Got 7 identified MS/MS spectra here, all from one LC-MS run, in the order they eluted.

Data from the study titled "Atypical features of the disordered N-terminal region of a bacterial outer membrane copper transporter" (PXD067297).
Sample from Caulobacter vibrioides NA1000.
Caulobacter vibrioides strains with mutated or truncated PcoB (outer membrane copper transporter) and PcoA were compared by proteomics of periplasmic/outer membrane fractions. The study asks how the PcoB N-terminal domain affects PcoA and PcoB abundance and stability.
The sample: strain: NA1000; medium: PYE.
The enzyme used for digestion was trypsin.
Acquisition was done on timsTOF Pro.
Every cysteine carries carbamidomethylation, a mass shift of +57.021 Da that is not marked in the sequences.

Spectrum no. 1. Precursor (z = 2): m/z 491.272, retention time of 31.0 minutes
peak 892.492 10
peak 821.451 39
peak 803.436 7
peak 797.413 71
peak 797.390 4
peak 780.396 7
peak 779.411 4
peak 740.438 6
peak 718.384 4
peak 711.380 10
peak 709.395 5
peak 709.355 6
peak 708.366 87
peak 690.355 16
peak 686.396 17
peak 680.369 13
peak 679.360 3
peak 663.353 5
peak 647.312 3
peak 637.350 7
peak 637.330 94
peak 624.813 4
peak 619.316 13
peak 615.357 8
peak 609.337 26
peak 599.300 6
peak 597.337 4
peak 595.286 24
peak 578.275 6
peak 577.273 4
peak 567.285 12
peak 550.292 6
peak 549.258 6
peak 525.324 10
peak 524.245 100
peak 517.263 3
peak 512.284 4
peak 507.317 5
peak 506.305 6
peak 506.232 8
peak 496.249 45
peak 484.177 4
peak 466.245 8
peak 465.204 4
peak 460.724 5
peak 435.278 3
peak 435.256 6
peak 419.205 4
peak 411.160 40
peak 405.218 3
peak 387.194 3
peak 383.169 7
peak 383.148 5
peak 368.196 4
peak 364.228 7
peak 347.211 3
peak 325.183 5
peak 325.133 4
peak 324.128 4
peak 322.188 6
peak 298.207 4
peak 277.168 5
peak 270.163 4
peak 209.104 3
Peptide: ALSDAHLIAA (probable, 95%)
Modifications: none; Source protein: Acetyltransferase (CCNA_01531, A0A0H3C9M8); Taxon: Caulobacter vibrioides; Order taken from the database: A1-L2, S3-D4, A5-H6
Fragment assignments:
peak 892.492 10 [b9+]
peak 821.451 39 [b8+]
peak 803.436 7 [b8-H2O+]
peak 797.413 71 [y8+]
peak 797.390 4 [none]
peak 780.396 7 [none]
peak 779.411 4 [y8-H2O+]
peak 740.438 6 [none]
peak 718.384 4 [none]
peak 711.380 10 [none]
peak 709.395 5 [none]
peak 709.355 6 [none]
peak 708.366 87 [b7+]
peak 690.355 16 [b7-H2O+]
peak 686.396 17 [none]
peak 680.369 13 [a7+]
peak 679.360 3 [none]
peak 663.353 5 [none]
peak 647.312 3 [none]
peak 637.350 7 [none]
peak 637.330 94 [none]
peak 624.813 4 [none]
peak 619.316 13 [none]
peak 615.357 8 [none]
peak 609.337 26 [none]
peak 599.300 6 [none]
peak 597.337 4 [none]
peak 595.286 24 [b6+]
peak 578.275 6 [none]
peak 577.273 4 [b6-H2O+]
peak 567.285 12 [none]
peak 550.292 6 [none]
peak 549.258 6 [none]
peak 525.324 10 [none]
peak 524.245 100 [none]
peak 517.263 3 [none]
peak 512.284 4 [none]
peak 507.317 5 [none]
peak 506.305 6 [none]
peak 506.232 8 [none]
peak 496.249 45 [none]
peak 484.177 4 [none]
peak 466.245 8 [none]
peak 465.204 4 [none]
peak 460.724 5 [none]
peak 435.278 3 [none]
peak 435.256 6 [none]
peak 419.205 4 [none]
peak 411.160 40 [internal SDAH]
peak 405.218 3 [none]
peak 387.194 3 [b4+]
peak 383.169 7 [none]
peak 383.148 5 [none]
peak 368.196 4 [none]
peak 364.228 7 [none]
peak 347.211 3 [none]
peak 325.183 5 [none]
peak 325.133 4 [none]
peak 324.128 4 [none]
peak 322.188 6 [internal AHL]
peak 298.207 4 [none]
peak 277.168 5 [none]
peak 270.163 4 [none]
peak 209.104 3 [none]

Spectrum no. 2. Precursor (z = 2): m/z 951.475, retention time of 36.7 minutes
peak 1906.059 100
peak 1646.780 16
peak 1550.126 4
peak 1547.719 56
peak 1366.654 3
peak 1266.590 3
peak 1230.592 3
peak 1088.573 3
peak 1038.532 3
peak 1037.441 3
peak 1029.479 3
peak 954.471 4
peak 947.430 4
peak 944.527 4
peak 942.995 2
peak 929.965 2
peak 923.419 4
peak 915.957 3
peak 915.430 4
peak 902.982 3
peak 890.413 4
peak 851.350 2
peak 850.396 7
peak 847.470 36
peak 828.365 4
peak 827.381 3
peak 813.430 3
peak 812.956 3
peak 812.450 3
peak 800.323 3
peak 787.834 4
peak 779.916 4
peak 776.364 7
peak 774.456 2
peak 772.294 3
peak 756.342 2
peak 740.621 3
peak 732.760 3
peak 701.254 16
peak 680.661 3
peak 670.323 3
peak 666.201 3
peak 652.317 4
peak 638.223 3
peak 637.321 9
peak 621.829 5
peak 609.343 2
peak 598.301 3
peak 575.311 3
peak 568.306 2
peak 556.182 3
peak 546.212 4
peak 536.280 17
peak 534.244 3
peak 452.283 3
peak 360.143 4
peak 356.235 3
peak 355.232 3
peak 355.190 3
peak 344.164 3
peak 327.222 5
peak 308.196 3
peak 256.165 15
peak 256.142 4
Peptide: ALAVPCENAEPLTPYTR (probable, 90%)
Modifications: only the fixed ones; Source protein: Tryptophan halogenase (CCNA_00828, A0A0H3C4P5); Taxon: Caulobacter vibrioides; Order taken from the database: L2-A3, C6-E10, P11-L12, P14-R17
Fragment assignments:
peak 1906.059 100 [none]
peak 1646.780 16 [y14+]
peak 1550.126 4 [none]
peak 1547.719 56 [y13+]
peak 1366.654 3 [b13+]
peak 1266.590 3 [none]
peak 1230.592 3 [none]
peak 1088.573 3 [none]
peak 1038.532 3 [none]
peak 1037.441 3 [none]
peak 1029.479 3 [none]
peak 954.471 4 [none]
peak 947.430 4 [none]
peak 944.527 4 [none]
peak 942.995 2 [none]
peak 929.965 2 [none]
peak 923.419 4 [none]
peak 915.957 3 [y16++]
peak 915.430 4 [none]
peak 902.982 3 [none]
peak 890.413 4 [none]
peak 851.350 2 [none]
peak 850.396 7 [y15-H2O++]
peak 847.470 36 [y7+]
peak 828.365 4 [none]
peak 827.381 3 [none]
peak 813.430 3 [none]
peak 812.956 3 [none]
peak 812.450 3 [none]
peak 800.323 3 [none]
peak 787.834 4 [none]
peak 779.916 4 [none]
peak 776.364 7 [none]
peak 774.456 2 [none]
peak 772.294 3 [none]
peak 756.342 2 [none]
peak 740.621 3 [none]
peak 732.760 3 [none]
peak 701.254 16 [internal PCENAE]
peak 680.661 3 [none]
peak 670.323 3 [none]
peak 666.201 3 [none]
peak 652.317 4 [none]
peak 638.223 3 [none]
peak 637.321 9 [y5+]
peak 621.829 5 [none]
peak 609.343 2 [none]
peak 598.301 3 [none]
peak 575.311 3 [none]
peak 568.306 2 [none]
peak 556.182 3 [none]
peak 546.212 4 [none]
peak 536.280 17 [y4+]
peak 534.244 3 [none]
peak 452.283 3 [b5+]
peak 360.143 4 [none]
peak 356.235 3 [none]
peak 355.232 3 [b4+]
peak 355.190 3 [none]
peak 344.164 3 [none]
peak 327.222 5 [none]
peak 308.196 3 [none]
peak 256.165 15 [b3+]
peak 256.142 4 [none]

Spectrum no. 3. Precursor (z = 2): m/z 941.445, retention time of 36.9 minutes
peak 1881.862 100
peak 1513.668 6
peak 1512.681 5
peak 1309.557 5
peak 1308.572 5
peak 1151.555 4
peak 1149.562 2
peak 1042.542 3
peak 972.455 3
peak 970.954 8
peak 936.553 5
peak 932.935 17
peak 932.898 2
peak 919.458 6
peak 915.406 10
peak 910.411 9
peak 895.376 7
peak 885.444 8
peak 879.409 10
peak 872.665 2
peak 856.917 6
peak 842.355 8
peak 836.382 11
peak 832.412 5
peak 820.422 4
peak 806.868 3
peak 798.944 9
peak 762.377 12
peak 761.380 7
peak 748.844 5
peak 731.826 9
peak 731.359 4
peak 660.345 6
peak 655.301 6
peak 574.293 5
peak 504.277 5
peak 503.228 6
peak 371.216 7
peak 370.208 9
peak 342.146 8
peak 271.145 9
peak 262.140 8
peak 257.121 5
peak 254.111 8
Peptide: NGVVGFCTQSAADALESR (probable, 90%)
Modifications: only the fixed ones; Source protein: Type IV secretion system protein virB4 (CCNA_02501, A0A0H3CAP0); Taxon: Caulobacter vibrioides; Order taken from the database: N1-V3, G5-F6, C7-Q9, A12-A14, L15-R18
Fragment assignments:
peak 1881.862 100 [parent+]
peak 1513.668 6 [none]
peak 1512.681 5 [y14+]
peak 1309.557 5 [none]
peak 1308.572 5 [y12+]
peak 1151.555 4 [none]
peak 1149.562 2 [none]
peak 1042.542 3 [none]
peak 972.455 3 [none]
peak 970.954 8 [none]
peak 936.553 5 [none]
peak 932.935 17 [parent-NH3++]
peak 932.898 2 [none]
peak 919.458 6 [y9+]
peak 915.406 10 [none]
peak 910.411 9 [none]
peak 895.376 7 [none]
peak 885.444 8 [none]
peak 879.409 10 [none]
peak 872.665 2 [none]
peak 856.917 6 [none]
peak 842.355 8 [none]
peak 836.382 11 [none]
peak 832.412 5 [y8+]
peak 820.422 4 [none]
peak 806.868 3 [none]
peak 798.944 9 [none]
peak 762.377 12 [none]
peak 761.380 7 [y7+]
peak 748.844 5 [none]
peak 731.826 9 [none]
peak 731.359 4 [none]
peak 660.345 6 [none]
peak 655.301 6 [none]
peak 574.293 5 [b6+]
peak 504.277 5 [y4+]
peak 503.228 6 [none]
peak 371.216 7 [none]
peak 370.208 9 [b4+]
peak 342.146 8 [none]
peak 271.145 9 [b3+]
peak 262.140 8 [none]
peak 257.121 5 [none]
peak 254.111 8 [b3-NH3+]

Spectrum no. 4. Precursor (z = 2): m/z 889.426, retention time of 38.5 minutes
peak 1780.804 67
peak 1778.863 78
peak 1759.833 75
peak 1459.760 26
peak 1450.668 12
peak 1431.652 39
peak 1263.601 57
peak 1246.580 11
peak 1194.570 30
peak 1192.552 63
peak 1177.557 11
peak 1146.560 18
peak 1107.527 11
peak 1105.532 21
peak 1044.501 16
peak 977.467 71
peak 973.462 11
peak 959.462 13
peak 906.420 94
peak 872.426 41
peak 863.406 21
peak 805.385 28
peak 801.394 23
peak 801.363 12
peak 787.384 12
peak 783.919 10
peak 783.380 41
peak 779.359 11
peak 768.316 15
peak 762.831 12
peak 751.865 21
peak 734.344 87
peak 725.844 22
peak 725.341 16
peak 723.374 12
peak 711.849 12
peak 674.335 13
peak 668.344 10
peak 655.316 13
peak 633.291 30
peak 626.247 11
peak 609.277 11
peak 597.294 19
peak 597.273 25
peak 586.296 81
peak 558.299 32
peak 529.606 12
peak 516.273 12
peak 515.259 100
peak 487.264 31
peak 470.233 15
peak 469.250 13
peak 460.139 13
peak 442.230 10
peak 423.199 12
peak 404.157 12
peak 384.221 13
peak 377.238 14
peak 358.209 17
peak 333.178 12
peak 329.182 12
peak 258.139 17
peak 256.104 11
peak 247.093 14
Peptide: SGLAWASQATATWNGEK (confident, 99%)
Modifications: none; Source protein: N-acyl-L-amino acid amidohydrolase (CCNA_02900, A0A0H3CBR1); Taxon: Caulobacter vibrioides; Order taken from the database: S1-A4, W13-N14, G15-K17
Fragment assignments:
peak 1780.804 67 [none]
peak 1778.863 78 [none]
peak 1759.833 75 [none]
peak 1459.760 26 [none]
peak 1450.668 12 [none]
peak 1431.652 39 [y13-H2O+]
peak 1263.601 57 [y12+]
peak 1246.580 11 [y12-NH3+]
peak 1194.570 30 [none]
peak 1192.552 63 [y11+]
peak 1177.557 11 [none]
peak 1146.560 18 [none]
peak 1107.527 11 [none]
peak 1105.532 21 [y10+]
peak 1044.501 16 [b11+]
peak 977.467 71 [y9+]
peak 973.462 11 [b10+]
peak 959.462 13 [y9-H2O+]
peak 906.420 94 [y8+]
peak 872.426 41 [b9+]
peak 863.406 21 [none]
peak 805.385 28 [y7+]
peak 801.394 23 [b8+]
peak 801.363 12 [none]
peak 787.384 12 [y7-H2O+]
peak 783.919 10 [none]
peak 783.380 41 [b8-H2O+]
peak 779.359 11 [none]
peak 768.316 15 [none]
peak 762.831 12 [none]
peak 751.865 21 [y14-H2O++]
peak 734.344 87 [y6+]
peak 725.844 22 [y13++ iso1]
peak 725.341 16 [y13++]
peak 723.374 12 [none]
peak 711.849 12 [none]
peak 674.335 13 [none]
peak 668.344 10 [none]
peak 655.316 13 [b7-H2O+]
peak 633.291 30 [y5+]
peak 626.247 11 [none]
peak 609.277 11 [none]
peak 597.294 19 [none]
peak 597.273 25 [none]
peak 586.296 81 [b6+]
peak 558.299 32 [a6+]
peak 529.606 12 [none]
peak 516.273 12 [none]
peak 515.259 100 [b5+]
peak 487.264 31 [a5+]
peak 470.233 15 [none]
peak 469.250 13 [none]
peak 460.139 13 [none]
peak 442.230 10 [none]
peak 423.199 12 [none]
peak 404.157 12 [none]
peak 384.221 13 [none]
peak 377.238 14 [none]
peak 358.209 17 [none]
peak 333.178 12 [y3+]
peak 329.182 12 [b4+]
peak 258.139 17 [none]
peak 256.104 11 [none]
peak 247.093 14 [none]

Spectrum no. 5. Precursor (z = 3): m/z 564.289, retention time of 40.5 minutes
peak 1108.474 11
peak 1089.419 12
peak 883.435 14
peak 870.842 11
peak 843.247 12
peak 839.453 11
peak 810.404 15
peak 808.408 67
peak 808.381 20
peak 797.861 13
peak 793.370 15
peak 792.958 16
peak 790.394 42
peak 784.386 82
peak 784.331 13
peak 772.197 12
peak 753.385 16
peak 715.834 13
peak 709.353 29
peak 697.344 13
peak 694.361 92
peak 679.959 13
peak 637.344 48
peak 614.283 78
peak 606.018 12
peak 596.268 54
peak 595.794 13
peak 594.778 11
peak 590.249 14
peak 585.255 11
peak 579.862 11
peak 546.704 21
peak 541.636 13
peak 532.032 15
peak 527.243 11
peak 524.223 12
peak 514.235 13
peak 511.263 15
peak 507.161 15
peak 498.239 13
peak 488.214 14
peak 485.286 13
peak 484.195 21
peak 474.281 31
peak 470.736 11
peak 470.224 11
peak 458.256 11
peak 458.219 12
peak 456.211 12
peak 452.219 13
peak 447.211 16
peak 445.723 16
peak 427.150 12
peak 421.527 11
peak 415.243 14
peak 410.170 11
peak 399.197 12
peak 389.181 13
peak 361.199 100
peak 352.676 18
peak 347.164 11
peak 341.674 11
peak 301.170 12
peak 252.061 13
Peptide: APATEGSIGVNGYLWR (confident, 99%)
Modifications: none; Source protein: DUF3576 domain-containing protein (CCNA_03864, A0A0H3CEJ8); Taxon: Caulobacter vibrioides; Order taken from the database: P2-E5, I8-G9, W15-R16
Fragment assignments:
peak 1108.474 11 [none]
peak 1089.419 12 [none]
peak 883.435 14 [b10+]
peak 870.842 11 [none]
peak 843.247 12 [none]
peak 839.453 11 [none]
peak 810.404 15 [y15++]
peak 808.408 67 [y6+]
peak 808.381 20 [none]
peak 797.861 13 [none]
peak 793.370 15 [none]
peak 792.958 16 [none]
peak 790.394 42 [none]
peak 784.386 82 [b9+]
peak 784.331 13 [none]
peak 772.197 12 [none]
peak 753.385 16 [y14-NH3++]
peak 715.834 13 [none]
peak 709.353 29 [b8-H2O+]
peak 697.344 13 [none]
peak 694.361 92 [y5+]
peak 679.959 13 [none]
peak 637.344 48 [y4+]
peak 614.283 78 [b7+]
peak 606.018 12 [none]
peak 596.268 54 [b7-H2O+]
peak 595.794 13 [none]
peak 594.778 11 [none]
peak 590.249 14 [none]
peak 585.255 11 [none]
peak 579.862 11 [none]
peak 546.704 21 [none]
peak 541.636 13 [none]
peak 532.032 15 [none]
peak 527.243 11 [b6+]
peak 524.223 12 [none]
peak 514.235 13 [none]
peak 511.263 15 [none]
peak 507.161 15 [none]
peak 498.239 13 [none]
peak 488.214 14 [none]
peak 485.286 13 [none]
peak 484.195 21 [none]
peak 474.281 31 [y3+]
peak 470.736 11 [none]
peak 470.224 11 [b5+]
peak 458.256 11 [none]
peak 458.219 12 [none]
peak 456.211 12 [internal PATEG]
peak 452.219 13 [b5-H2O+]
peak 447.211 16 [none]
peak 445.723 16 [y7-NH3++]
peak 427.150 12 [none]
peak 421.527 11 [none]
peak 415.243 14 [none]
peak 410.170 11 [none]
peak 399.197 12 [none]
peak 389.181 13 [none]
peak 361.199 100 [y2+]
peak 352.676 18 [none]
peak 347.164 11 [none]
peak 341.674 11 [none]
peak 301.170 12 [none]
peak 252.061 13 [none]

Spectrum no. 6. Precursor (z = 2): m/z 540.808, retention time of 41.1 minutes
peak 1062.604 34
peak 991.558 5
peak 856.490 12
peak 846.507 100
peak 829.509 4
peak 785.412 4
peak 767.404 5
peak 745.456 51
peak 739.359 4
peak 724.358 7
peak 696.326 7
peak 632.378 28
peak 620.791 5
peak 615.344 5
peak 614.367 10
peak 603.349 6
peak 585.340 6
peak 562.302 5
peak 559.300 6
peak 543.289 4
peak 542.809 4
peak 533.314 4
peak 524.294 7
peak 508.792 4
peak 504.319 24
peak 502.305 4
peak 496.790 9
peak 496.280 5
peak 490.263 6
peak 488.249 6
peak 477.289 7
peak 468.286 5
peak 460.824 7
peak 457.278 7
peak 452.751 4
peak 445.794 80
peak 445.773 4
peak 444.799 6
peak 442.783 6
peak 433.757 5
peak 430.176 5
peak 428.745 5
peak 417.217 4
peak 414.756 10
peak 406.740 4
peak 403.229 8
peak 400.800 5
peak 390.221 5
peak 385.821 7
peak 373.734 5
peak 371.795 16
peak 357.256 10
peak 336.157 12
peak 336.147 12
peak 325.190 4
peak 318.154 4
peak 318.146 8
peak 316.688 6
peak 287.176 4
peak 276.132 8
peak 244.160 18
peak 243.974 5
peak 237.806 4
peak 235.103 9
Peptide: AYTLQFLPK (confident, 99%)
Modifications: none; Source protein: ABC transporter substrate-binding protein (CCNA_02716, A0A0H3CCW7); Taxon: Caulobacter vibrioides; Order taken from the database: A1-Y2, L7-K9
Fragment assignments:
peak 1062.604 34 [none]
peak 991.558 5 [y8-H2O+]
peak 856.490 12 [none]
peak 846.507 100 [y7+]
peak 829.509 4 [none]
peak 785.412 4 [none]
peak 767.404 5 [none]
peak 745.456 51 [y6+]
peak 739.359 4 [none]
peak 724.358 7 [b6+]
peak 696.326 7 [none]
peak 632.378 28 [y5+]
peak 620.791 5 [none]
peak 615.344 5 [y5-NH3+]
peak 614.367 10 [none]
peak 603.349 6 [none]
peak 585.340 6 [none]
peak 562.302 5 [none]
peak 559.300 6 [none]
peak 543.289 4 [none]
peak 542.809 4 [none]
peak 533.314 4 [none]
peak 524.294 7 [none]
peak 508.792 4 [none]
peak 504.319 24 [y4+]
peak 502.305 4 [internal LQFL]
peak 496.790 9 [none]
peak 496.280 5 [y8-H2O++]
peak 490.263 6 [internal TLQF]
peak 488.249 6 [none]
peak 477.289 7 [none]
peak 468.286 5 [none]
peak 460.824 7 [none]
peak 457.278 7 [none]
peak 452.751 4 [none]
peak 445.794 80 [none]
peak 445.773 4 [none]
peak 444.799 6 [none]
peak 442.783 6 [none]
peak 433.757 5 [none]
peak 430.176 5 [none]
peak 428.745 5 [none]
peak 417.217 4 [none]
peak 414.756 10 [y7-H2O++]
peak 406.740 4 [none]
peak 403.229 8 [none]
peak 400.800 5 [none]
peak 390.221 5 [none]
peak 385.821 7 [none]
peak 373.734 5 [none]
peak 371.795 16 [none]
peak 357.256 10 [y3+]
peak 336.157 12 [b3+]
peak 336.147 12 [none]
peak 325.190 4 [none]
peak 318.154 4 [none]
peak 318.146 8 [b3-H2O+]
peak 316.688 6 [y5++]
peak 287.176 4 [none]
peak 276.132 8 [internal QF]
peak 244.160 18 [none]
peak 243.974 5 [none]
peak 237.806 4 [none]
peak 235.103 9 [b2+]

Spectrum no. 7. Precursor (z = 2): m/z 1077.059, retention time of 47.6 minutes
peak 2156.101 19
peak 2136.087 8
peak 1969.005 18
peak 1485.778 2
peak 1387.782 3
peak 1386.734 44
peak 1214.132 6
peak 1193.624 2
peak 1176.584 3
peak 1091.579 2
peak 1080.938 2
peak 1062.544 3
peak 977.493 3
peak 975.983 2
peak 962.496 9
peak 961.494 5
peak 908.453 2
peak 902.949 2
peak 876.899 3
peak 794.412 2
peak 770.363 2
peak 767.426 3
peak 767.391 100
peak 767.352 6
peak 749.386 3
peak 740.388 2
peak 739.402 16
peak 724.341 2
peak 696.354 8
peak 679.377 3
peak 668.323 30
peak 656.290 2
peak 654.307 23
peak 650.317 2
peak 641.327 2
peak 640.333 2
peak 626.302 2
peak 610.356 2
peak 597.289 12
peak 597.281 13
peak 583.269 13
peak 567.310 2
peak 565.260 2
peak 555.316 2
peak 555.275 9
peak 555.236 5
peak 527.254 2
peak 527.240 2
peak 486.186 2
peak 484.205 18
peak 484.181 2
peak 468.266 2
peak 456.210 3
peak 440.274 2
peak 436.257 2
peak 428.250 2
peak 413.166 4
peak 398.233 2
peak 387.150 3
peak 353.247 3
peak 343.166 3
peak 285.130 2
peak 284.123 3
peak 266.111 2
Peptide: IAPDAEAVPLNTPADLEAFAK (probable, 90%)
Modifications: none; Source protein: Malonyl CoA-acyl carrier protein transacylase (CCNA_01746, A0A0H3C853); Taxon: Caulobacter vibrioides; Order taken from the database: I1-A2, P3-E6, P9-L10, P13-E17, A18-K21
Fragment assignments:
peak 2156.101 19 [none]
peak 2136.087 8 [none]
peak 1969.005 18 [y19+]
peak 1485.778 2 [y14+]
peak 1387.782 3 [none]
peak 1386.734 44 [y13+]
peak 1214.132 6 [none]
peak 1193.624 2 [none]
peak 1176.584 3 [y11+]
peak 1091.579 2 [b11+]
peak 1080.938 2 [none]
peak 1062.544 3 [y10+]
peak 977.493 3 [none]
peak 975.983 2 [y19-H2O++]
peak 962.496 9 [none]
peak 961.494 5 [y9+]
peak 908.453 2 [none]
peak 902.949 2 [none]
peak 876.899 3 [none]
peak 794.412 2 [none]
peak 770.363 2 [none]
peak 767.426 3 [none]
peak 767.391 100 [b8+]
peak 767.352 6 [none]
peak 749.386 3 [b8-H2O+]
peak 740.388 2 [none]
peak 739.402 16 [a8+]
peak 724.341 2 [none]
peak 696.354 8 [none]
peak 679.377 3 [none]
peak 668.323 30 [b7+]
peak 656.290 2 [none]
peak 654.307 23 [none]
peak 650.317 2 [b7-H2O+]
peak 641.327 2 [none]
peak 640.333 2 [none]
peak 626.302 2 [none]
peak 610.356 2 [none]
peak 597.289 12 [b6+]
peak 597.281 13 [none]
peak 583.269 13 [internal PDAEAV]
peak 567.310 2 [none]
peak 565.260 2 [none]
peak 555.316 2 [none]
peak 555.275 9 [none]
peak 555.236 5 [none]
peak 527.254 2 [none]
peak 527.240 2 [none]
peak 486.186 2 [none]
peak 484.205 18 [internal PDAEA]
peak 484.181 2 [none]
peak 468.266 2 [none]
peak 456.210 3 [none]
peak 440.274 2 [none]
peak 436.257 2 [y4+]
peak 428.250 2 [none]
peak 413.166 4 [internal PDAE]
peak 398.233 2 [none]
peak 387.150 3 [internal DAEA]
peak 353.247 3 [none]
peak 343.166 3 [none]
peak 285.130 2 [none]
peak 284.123 3 [internal APD]
peak 266.111 2 [none]